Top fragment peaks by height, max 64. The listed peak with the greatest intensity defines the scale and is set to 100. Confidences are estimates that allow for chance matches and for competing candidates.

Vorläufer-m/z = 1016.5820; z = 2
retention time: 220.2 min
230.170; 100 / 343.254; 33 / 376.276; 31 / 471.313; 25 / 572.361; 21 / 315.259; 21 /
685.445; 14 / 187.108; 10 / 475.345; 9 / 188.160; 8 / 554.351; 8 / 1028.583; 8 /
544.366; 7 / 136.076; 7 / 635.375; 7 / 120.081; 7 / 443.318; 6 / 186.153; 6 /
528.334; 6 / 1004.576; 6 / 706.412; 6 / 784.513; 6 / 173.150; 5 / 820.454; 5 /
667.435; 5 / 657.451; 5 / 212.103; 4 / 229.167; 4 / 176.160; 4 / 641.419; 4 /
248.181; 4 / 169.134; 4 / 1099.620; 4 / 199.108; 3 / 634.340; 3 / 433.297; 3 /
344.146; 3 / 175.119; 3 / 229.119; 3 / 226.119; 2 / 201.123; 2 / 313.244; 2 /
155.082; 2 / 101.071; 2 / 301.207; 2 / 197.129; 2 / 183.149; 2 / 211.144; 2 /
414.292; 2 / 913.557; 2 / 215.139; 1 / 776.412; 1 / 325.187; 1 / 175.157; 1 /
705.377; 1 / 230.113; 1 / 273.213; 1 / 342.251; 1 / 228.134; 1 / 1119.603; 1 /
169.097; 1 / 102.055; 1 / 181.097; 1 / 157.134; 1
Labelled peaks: [(376.276, "y1 +K[+229.1629]"), (475.345, "y2 +V"), (635.375, "y3 +C[+57.0215]"), (706.412, "y4 +A"), (820.454, "y5 +N"), (1004.576, "y7 +AI"), (1119.603, "y8 +D"), (343.254, "b1 +[+229.1629]-I"), (471.313, "b2 +Q"), (572.361, "b3 +T"), (685.445, "b4 +I"), (784.513, "b5 +V"), (913.557, "b6 +E"), (1028.583, "b7 +D"), (1099.620, "b8 +A"), (554.351, "b3-H2O"), (667.435, "b4-H2O"), (315.259, "a1"), (443.318, "a2"), (544.366, "a3"), (657.451, "a4"), (197.129, "TI-H2O internal"), (201.123, "VE-CO internal"), (212.103, "QT-H2O internal"), (215.139, "TI internal"), (228.134, "IN internal"), (229.119, "VE internal"), (230.113, "QT internal"), (344.146, "VED internal"), (101.071, "imm. Q"), (102.055, "imm. E"), (230.170, "cleaved tag")]
Rank 1: [+229.1629]-IQTIVEDAINAC[+57.0215]VK[+229.1629] - high
Elemental formula: C83[13C]8H156N20[15N]2O27S | Error: +2.7 ppm | Cleavages seen: 13 of 13 | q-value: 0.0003 | Order not fixed by the main ion series: none

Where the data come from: The biological material was derived from Emiliania huxleyi. Proteins were subjected to digestion with trypsin. Setup: Q Exactive HF, HCD.